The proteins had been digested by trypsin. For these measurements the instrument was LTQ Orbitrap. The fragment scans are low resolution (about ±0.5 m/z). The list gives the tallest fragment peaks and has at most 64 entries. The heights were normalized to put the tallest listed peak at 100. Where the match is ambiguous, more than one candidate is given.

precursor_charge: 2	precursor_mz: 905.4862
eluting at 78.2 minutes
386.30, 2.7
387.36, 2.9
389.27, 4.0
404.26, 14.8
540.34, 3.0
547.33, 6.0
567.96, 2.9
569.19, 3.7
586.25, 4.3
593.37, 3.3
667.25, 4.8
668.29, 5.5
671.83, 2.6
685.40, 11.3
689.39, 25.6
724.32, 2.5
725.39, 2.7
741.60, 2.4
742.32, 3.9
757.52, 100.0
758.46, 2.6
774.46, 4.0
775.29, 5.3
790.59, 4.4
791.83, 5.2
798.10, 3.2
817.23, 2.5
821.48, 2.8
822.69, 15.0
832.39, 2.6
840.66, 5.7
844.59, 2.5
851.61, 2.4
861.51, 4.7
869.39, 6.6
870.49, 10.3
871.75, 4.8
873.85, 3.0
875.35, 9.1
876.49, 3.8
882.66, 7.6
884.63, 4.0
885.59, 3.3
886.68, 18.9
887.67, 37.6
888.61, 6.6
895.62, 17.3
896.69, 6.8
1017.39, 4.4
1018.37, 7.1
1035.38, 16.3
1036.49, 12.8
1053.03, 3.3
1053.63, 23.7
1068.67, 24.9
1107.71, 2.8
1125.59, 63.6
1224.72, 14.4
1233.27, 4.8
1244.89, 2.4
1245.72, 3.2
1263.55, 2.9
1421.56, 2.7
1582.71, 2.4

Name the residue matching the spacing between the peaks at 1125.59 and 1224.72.
A gap of 99.13 fits valine (V), residue mass 99.07.

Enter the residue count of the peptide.
Residues: 17.

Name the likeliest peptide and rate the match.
{"VQENDVGPTIPISATIR": "high"}

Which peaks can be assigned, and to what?
757.52 (y7), 1125.59 (y11), 1068.67 (y10), 1053.63 (b10), 1035.38 (b10-H2O), 1224.72 (y12), 685.40 (b6), 870.49 (y8), 547.33 (y5), 668.29 (b6-NH3), 667.25 (b6-H2O), 586.25 (b5), 389.27 (y3), 742.32 (b7), 569.19 (b5-NH3), 1245.72 (b12-H2O), 1263.55 (b12), 821.48 (b8-H2O), 1107.71 (y11-H2O), 725.39 (b7-NH3), 1421.56 (b14), 758.46 (y7 M+1), 724.32 (b7-H2O), 1582.71 (y15)

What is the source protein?
Serine/threonine-protein kinase RCK2 (RCK2, P38623), residues 593 to 609.